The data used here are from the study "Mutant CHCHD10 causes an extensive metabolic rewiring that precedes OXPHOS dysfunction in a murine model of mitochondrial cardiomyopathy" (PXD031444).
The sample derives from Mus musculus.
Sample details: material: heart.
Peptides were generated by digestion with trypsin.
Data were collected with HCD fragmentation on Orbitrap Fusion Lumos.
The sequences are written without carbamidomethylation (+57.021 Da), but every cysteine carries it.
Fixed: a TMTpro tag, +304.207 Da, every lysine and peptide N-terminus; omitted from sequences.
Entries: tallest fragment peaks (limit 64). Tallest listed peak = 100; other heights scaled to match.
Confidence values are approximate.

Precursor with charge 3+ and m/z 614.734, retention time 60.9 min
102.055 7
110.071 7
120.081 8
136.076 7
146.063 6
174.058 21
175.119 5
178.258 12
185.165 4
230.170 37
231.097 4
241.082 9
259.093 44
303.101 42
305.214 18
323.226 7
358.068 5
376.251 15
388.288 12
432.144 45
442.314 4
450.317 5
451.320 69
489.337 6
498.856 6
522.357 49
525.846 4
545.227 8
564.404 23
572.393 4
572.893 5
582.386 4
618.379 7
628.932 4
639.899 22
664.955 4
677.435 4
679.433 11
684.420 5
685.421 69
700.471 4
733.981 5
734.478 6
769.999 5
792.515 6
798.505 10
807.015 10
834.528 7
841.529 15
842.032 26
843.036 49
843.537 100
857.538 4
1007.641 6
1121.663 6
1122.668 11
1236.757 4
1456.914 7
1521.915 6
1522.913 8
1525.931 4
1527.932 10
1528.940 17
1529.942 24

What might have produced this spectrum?
- ALEKIDLK (99%)

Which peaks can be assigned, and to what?
| m/z | ion |
|---|---|
| 451.320 | y1 |
| 564.404 | y2 |
| 679.433 | y3 |
| 792.515 | y4 |
| 677.435 | y6^2 |
| 733.981 | y7^2 |
| 376.251 | b1 |
| 489.337 | b2 |
| 618.379 | b3 |
| 525.846 | b4^2 |
| 582.386 | b5^2 |
| 639.899 | b6^2 |
| 102.055 | Imm-E |
| 305.214 | intact tag |
| 734.478 | y7^2 isotope |

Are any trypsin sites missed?
The sequence shows 1: after K4.